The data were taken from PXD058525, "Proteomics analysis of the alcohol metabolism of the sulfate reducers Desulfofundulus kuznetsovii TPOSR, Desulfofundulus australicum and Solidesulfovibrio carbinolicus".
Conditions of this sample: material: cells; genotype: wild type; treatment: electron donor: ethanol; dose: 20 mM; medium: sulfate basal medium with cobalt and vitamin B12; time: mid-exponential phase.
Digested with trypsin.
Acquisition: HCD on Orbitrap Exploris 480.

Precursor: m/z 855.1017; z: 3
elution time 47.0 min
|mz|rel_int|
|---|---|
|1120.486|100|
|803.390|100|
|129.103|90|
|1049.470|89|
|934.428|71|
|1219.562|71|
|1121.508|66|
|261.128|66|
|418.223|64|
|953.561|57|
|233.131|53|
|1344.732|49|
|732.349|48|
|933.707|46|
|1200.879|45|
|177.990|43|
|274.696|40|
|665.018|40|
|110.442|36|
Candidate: SVKPLDLSLPYMVADMAQADWGR, 0.90
Molecular formula: C114H179N29O34S2
Calculated mass: 2562.2611 Da
Explained intensity: 53%
Backbone bonds with an ion: 6 of 22
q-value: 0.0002
Protein: Adenosylhomocysteinase (ahcY, A0A4P6HHK5)
Location: 2-24
Neutral mass: 2562.283 Da
Stretches of unproven order: S1-M12, A14-D15, Q18-D20, W21-R23
Peak annotations: 1120.486 = y10+, 803.390 = y7+, 934.428 = y8+, 1219.562 = y11+, 261.128 = int. PY, 418.223 = y3+, 233.131 = int. PY-CO, 1344.732 = b12+, 732.349 = y6+